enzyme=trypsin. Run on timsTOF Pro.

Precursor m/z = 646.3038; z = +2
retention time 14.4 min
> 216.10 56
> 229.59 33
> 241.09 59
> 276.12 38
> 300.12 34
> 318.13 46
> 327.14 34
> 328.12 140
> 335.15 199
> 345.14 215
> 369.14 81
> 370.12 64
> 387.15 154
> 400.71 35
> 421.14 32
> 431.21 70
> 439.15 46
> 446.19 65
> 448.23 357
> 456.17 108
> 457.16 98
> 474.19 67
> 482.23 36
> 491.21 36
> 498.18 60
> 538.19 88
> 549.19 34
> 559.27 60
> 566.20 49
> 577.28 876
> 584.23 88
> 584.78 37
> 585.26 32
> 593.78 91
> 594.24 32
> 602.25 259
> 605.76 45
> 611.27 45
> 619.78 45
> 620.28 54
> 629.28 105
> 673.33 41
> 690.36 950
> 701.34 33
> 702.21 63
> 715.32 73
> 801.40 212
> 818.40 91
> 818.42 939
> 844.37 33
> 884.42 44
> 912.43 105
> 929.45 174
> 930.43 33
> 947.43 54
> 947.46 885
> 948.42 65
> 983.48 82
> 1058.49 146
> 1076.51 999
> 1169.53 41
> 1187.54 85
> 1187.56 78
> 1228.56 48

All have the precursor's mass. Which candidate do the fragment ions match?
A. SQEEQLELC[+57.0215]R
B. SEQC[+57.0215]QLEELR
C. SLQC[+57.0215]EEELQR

SQEEQLELC[+57.0215]R, option A. Ion types: b and y; matched: 13 for A, 2 for B and 0 for C.

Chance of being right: 0.99
Peak assignments: 216.10 b2 | 328.12 b3-NH3 | 335.15 y2 | 345.14 b3 | 369.14 int. QEE-H2O | 387.15 int. QEE | 400.71 y6-H2O(2+) | 431.21 y3-NH3 | 446.19 a4 | 448.23 y3 | 456.17 b4-H2O | 457.16 b4-NH3 | 474.19 b4 | 559.27 y4-H2O | 577.28 y4 | 593.78 y9-H2O(2+) | 602.25 b5 | 673.33 y5-NH3 | 690.36 y5 | 715.32 b6 | 801.40 y6-NH3 | 818.42 y6 | 844.37 b7 | 929.45 y7-H2O | 930.43 y7-NH3 | 947.46 y7 | 1058.49 y8-H2O | 1076.51 y8 | 1187.54 y9-NH3